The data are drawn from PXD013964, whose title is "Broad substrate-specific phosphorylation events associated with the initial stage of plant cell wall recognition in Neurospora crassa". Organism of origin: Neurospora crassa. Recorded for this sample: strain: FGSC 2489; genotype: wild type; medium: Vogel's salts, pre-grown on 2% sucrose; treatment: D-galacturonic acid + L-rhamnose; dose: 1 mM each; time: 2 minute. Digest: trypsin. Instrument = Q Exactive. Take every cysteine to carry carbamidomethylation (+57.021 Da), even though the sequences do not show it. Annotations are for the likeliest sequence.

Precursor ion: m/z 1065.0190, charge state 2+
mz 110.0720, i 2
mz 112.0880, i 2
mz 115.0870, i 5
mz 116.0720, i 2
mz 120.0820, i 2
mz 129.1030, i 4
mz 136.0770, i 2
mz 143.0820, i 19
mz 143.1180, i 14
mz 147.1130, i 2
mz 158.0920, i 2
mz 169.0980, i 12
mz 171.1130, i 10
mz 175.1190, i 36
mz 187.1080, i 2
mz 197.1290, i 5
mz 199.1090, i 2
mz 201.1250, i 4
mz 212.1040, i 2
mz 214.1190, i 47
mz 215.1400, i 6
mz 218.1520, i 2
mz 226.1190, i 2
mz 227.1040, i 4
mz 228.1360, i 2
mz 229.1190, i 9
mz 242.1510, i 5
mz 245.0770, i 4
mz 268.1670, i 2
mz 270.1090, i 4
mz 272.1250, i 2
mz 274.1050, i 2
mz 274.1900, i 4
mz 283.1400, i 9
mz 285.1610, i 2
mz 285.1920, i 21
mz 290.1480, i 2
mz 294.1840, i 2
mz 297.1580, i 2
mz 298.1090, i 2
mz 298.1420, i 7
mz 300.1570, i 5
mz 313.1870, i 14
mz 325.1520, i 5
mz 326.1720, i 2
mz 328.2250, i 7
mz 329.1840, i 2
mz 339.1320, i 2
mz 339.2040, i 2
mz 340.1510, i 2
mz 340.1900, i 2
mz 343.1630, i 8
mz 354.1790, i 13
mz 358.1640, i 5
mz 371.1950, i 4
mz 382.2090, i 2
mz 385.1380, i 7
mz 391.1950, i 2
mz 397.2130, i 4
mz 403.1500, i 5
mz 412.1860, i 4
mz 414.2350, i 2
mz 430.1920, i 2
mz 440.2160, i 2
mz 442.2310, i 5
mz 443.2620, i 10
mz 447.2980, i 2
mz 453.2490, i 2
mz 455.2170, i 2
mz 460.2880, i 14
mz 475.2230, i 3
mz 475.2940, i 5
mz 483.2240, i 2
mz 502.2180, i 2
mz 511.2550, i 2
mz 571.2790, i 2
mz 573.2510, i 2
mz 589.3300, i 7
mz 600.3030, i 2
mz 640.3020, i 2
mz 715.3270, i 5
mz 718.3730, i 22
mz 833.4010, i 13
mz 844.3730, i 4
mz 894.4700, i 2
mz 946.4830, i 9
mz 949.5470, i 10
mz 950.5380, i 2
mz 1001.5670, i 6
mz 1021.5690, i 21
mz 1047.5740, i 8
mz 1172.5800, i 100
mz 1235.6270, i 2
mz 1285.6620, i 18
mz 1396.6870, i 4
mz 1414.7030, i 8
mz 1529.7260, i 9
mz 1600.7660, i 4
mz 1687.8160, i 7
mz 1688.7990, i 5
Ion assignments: 175.1190 y1, 274.1900 y2, 460.2880 y4, 589.3300 y5, 718.3730 y6, 833.4010 y7, 946.4830 y8, 1172.5800 y10, 1285.6620 y11, 1414.7030 y12, 1529.7260 y13, 1600.7660 y14, 1687.8160 y15, 143.0820 b2, 214.1190 b3, 313.1870 b4, 442.2310 b5, 600.3030 b7, 715.3270 b8, 844.3730 b9, 158.0920 y1-NH3, 443.2620 y4-NH3, 1396.6870 y12-H2O, 511.2550 b6-H2O, 115.0870 a2, 285.1920 a4, 414.2350 a5, 143.1180 AV-CO internal, 169.0980 SV-H2O internal, 171.1130 AV internal, 187.1080 SV internal, 199.1090 PE-CO internal, 201.1250 VE-CO internal, 227.1040 PE internal, 229.1190 VE internal, 242.1510 AAV internal, 245.0770 DE internal, 274.1050 SAD internal, 300.1570 AVE internal, 340.1510 DEL-H2O internal, 358.1640 DEL internal, 371.1950 AAVE internal, 455.2170 DELP internal, 112.0880 immonium R-NH3
Sequence: AAAVESADELPEIDEESVVR
How sure: very high
Could also be: n/a
Modifications: none | Formula: C89H145N23O37 | Error: +2.9 ppm | Matched intensity: 69% | Cleavages seen: 16 of 19 | Protein: Mitochondrial import receptor subunit tom70 (tom70, P23231) | Location: 107-126 | Species: Neurospora crassa | Precursor neutral mass: 2128.023 Da | Order not shown by the fragments: P11-E12, S17-V18